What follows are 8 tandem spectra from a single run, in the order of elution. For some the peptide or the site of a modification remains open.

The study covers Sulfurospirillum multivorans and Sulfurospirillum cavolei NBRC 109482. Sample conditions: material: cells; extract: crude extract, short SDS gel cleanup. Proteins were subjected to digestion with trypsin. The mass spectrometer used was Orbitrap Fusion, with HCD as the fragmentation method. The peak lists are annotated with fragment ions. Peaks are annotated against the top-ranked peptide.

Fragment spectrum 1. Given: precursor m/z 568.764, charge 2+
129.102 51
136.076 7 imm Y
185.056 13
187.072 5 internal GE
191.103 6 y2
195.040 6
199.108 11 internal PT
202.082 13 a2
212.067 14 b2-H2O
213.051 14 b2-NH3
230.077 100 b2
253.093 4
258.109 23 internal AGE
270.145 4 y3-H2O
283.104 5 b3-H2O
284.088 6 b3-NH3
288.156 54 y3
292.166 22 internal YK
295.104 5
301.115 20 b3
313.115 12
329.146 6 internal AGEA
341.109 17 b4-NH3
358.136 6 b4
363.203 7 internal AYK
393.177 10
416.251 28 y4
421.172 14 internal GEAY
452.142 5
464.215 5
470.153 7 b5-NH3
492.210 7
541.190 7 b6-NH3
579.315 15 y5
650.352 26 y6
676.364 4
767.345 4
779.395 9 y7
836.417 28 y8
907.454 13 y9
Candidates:
#1 DNAGEAYKPTA	secure
Modifications: none
Elemental formula: C48H73N13O19
Matched intensity: 79%
Taxon: Sulfurospirillum multivorans

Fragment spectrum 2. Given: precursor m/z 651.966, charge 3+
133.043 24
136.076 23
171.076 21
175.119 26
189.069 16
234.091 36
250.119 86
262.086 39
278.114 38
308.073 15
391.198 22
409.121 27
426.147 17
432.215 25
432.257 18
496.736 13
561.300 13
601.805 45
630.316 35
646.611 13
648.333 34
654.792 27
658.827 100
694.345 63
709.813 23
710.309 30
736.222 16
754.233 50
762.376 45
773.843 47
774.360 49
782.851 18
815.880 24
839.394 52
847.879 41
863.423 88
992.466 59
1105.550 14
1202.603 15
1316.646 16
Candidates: unidentified

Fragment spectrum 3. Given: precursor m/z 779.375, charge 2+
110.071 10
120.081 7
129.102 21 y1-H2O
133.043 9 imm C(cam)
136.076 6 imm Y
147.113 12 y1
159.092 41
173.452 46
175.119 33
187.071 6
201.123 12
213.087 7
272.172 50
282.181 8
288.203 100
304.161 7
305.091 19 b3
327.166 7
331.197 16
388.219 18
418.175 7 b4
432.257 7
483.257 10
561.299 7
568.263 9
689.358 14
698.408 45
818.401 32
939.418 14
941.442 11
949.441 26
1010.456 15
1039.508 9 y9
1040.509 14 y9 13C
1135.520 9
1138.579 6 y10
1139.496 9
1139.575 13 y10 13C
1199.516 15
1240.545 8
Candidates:
#1 SGC(cam)IVVNAEYQTSK picked at isotope +2	favoured

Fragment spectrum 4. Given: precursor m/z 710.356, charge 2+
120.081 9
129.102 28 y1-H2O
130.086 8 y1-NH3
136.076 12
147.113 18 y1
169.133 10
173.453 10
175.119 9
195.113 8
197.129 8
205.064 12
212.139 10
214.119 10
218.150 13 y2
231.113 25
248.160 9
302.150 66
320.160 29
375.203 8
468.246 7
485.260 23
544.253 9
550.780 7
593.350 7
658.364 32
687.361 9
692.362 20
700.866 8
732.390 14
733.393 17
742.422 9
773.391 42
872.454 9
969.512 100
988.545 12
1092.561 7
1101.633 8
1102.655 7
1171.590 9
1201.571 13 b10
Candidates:
#1 RDN(deam)INILMDDAK picked at isotope +1	outside chance
#2 RDNIN(deam)ILMDDAK picked at isotope +1	outside chance

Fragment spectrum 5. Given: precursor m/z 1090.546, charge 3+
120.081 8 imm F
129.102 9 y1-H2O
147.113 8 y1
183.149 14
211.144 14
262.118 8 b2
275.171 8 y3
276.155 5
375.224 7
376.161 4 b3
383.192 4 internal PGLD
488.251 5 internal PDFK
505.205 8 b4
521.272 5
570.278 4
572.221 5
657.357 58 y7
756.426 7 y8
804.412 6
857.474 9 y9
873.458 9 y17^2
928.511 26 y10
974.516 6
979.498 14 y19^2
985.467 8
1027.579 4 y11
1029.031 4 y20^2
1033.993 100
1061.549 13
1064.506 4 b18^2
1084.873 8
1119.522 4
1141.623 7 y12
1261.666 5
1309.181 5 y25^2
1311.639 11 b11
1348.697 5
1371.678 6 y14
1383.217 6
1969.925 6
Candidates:
#1 FNNEFGDIFKVPDFKVDDNVATVPGLDGAK picked at isotope +1	secure
Modifications: none
Elemental formula: C149H222N36O47
Matched intensity: 51%
Taxon: Sulfurospirillum multivorans

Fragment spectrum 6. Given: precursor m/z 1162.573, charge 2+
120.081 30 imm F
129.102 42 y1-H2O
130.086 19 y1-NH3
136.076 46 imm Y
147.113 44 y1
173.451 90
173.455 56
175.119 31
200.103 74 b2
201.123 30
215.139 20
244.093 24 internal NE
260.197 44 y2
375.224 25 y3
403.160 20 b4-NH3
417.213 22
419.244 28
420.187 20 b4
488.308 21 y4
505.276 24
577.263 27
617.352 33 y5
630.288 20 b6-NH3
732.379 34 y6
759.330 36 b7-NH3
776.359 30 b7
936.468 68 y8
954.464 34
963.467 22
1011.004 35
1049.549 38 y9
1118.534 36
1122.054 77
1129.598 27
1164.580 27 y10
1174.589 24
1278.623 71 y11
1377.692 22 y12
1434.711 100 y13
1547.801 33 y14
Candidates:
#1 AQYGLNELGVNDLGFDELDIK picked at isotope +1	secure
Modifications: none
Elemental formula: C103H159N25O36
Matched intensity: 61%
Taxon: Sulfurospirillum multivorans

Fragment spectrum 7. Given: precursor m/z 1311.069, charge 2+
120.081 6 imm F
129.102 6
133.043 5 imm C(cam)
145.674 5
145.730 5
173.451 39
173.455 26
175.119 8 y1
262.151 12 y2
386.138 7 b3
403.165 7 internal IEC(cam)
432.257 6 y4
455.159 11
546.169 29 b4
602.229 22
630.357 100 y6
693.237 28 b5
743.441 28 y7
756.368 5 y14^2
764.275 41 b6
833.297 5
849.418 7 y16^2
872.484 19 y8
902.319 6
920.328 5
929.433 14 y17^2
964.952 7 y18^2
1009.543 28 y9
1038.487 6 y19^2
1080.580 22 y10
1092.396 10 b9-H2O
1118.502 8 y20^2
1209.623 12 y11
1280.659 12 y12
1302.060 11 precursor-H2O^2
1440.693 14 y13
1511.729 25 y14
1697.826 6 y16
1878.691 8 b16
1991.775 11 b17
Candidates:
#1 C(pyrocam)IEC(cam)FAC(cam)SVAC(cam)AEAHELPTGISR	favoured

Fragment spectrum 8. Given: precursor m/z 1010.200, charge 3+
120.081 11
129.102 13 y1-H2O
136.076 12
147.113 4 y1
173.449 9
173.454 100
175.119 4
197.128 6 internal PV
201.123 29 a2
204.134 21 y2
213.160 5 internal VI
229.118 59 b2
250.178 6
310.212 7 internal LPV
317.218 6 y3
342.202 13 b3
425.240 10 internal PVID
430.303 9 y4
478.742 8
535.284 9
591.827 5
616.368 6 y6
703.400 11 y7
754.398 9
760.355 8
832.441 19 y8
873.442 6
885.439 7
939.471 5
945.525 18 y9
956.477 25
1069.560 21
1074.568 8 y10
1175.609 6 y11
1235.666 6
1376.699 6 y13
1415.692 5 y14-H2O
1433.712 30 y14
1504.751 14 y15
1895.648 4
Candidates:
#1 DLLPVIDSLEMAILAGSNTEIESGELLGK picked at isotope +1	secure
Modifications: none
Elemental formula: C132H223N31O47S
Matched intensity: 54%
Taxon: Sulfurospirillum multivorans